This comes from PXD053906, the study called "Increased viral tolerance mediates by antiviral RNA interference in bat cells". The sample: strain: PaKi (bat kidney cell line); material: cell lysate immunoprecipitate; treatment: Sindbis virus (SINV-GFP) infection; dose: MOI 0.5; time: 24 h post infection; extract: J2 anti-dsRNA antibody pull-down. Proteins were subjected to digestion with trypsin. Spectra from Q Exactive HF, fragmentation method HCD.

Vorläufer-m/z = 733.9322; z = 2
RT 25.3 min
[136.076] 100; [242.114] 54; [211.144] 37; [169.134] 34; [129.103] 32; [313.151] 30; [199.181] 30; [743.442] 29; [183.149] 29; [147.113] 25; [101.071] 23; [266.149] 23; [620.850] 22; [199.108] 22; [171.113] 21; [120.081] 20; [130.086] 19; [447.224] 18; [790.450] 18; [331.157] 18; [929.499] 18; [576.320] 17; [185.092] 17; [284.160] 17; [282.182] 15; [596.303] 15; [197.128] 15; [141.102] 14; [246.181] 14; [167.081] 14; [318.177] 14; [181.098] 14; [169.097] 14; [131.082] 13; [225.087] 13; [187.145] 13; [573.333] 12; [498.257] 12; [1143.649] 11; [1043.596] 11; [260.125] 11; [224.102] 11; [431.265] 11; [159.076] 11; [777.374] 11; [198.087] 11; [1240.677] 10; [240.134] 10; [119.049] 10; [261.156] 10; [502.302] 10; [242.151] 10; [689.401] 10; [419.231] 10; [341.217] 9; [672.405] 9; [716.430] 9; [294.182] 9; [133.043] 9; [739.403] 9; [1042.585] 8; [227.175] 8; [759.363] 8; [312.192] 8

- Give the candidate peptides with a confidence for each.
  1. ILPTLE[Carbamidomethyl]AVAALGNK	90%

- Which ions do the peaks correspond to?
  129.10 y1-H2O, 130.09 y1-NH3, 147.11 y1, 199.18 a2, 227.18 b2, 242.15 int AVA, 261.16 y2, 294.18 int LPT-H2O, 312.19 int LPT, 318.18 y3, 431.27 y4, 498.26 int PTLE[Carbamidomethyl], 502.30 y5, 573.33 y6, 620.85 y12(2+), 672.41 y7, 743.44 y8, 929.50 y9, 1042.59 y10, 1143.65 y11, 1240.68 y12

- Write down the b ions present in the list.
  b2.

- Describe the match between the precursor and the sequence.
  Theory gives m/z 733.9325; the error is then -0.4 ppm.

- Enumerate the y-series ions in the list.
  y1, y2, y3, y4, y5, y6, y7, y8, y9, y10, y11 and y12.

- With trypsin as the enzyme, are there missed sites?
  The peptide contains none.